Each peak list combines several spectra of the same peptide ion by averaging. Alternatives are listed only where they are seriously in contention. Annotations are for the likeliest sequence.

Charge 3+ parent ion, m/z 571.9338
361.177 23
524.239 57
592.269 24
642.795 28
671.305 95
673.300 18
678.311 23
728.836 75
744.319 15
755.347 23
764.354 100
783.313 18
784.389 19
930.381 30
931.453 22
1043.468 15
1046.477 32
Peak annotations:
- 361.177: y3
- 524.239: y4
- 671.305: y5
- 784.389: y6
- 931.453: y7
- 1046.477: y8
- 592.269: y9++
- 642.795: y10++
- 678.311: y11++
- 728.836: y12++
- 764.354: y13++
- 783.313: b8
- 930.381: b9
- 1043.468: b10
- 755.347: y13-H2O++
ID: DAATATHDFIFYADR, 99%
Modifications: none
Share of listed intensity explained: 95%
Order not shown by the fragments: D1-A2, A13-R15

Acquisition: The sample derives from Zea mays. The fragmentation method was CID.